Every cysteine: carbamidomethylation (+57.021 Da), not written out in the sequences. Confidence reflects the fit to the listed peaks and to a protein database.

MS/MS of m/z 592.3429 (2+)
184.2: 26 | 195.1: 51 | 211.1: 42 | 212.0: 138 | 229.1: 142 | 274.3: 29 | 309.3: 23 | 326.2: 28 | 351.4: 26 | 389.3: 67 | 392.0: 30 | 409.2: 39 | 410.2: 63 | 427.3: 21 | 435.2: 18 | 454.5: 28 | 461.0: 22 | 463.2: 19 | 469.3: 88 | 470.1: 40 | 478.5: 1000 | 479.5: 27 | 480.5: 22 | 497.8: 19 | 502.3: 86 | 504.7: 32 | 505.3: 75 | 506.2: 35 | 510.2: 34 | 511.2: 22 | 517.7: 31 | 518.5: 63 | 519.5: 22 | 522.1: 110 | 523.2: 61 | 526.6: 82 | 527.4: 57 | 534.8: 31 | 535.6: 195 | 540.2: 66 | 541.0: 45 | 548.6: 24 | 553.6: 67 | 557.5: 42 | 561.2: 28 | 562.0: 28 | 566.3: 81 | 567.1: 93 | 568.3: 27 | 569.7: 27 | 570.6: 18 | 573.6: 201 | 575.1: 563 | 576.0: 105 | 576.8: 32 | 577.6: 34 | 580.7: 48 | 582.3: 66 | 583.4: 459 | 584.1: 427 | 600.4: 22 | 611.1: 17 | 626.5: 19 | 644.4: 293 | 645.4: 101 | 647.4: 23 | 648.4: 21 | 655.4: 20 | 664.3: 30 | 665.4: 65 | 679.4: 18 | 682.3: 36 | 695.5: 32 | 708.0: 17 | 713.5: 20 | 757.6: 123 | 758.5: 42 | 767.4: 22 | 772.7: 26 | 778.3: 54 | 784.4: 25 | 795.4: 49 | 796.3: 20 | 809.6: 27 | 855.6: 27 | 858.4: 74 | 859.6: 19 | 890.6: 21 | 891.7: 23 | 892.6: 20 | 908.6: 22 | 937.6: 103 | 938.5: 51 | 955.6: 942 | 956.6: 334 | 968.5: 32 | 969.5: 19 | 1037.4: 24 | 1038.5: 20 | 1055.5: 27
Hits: {"NNPTLAAINKK": "confident, 99%"}
Modifications: none
Elemental formula: C51H90N16O16
Calculated mass: 1182.6721 Da
Matched intensity: 58%
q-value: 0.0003
Neutral mass: 1182.671 Da
Order not fixed by the main ion series: N9-K11
What each peak is:
- y3+, 389.3
- y4+, 502.3
- y5+, 573.6
- y6+, 644.4
- y7+, 757.6
- y9+, 955.6
- y9++, 478.5
- y10++, 535.6
- b2+, 229.1
- b3+, 326.2
- b4+, 427.3
- b5+, 540.2
- b7+, 682.3
- b8+, 795.4
- y9-H2O+, 937.6
- y9-H2O++, 469.3
- y10-H2O++, 526.6
- b2-H2O+, 211.1
- b2-NH3+, 212.0
- b4-H2O+, 409.2
- b4-NH3+, 410.2
- b7-H2O+, 664.3
- b7-NH3+, 665.4
- precursor-H2O++, 583.4
- y6+ isotope, 645.4
- y7+ isotope, 758.5
- b8+ isotope, 796.3
- y9+ isotope, 956.6

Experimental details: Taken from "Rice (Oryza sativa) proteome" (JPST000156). The sample under study is from Oryza sativa. Sample details: material: undifferentiated cultured cells; extract: tryptic digest. Protein digestion was performed with trypsin. The instrument in this experiment was LTQ Orbitrap. The fragment scans are low resolution (about ±0.5 m/z).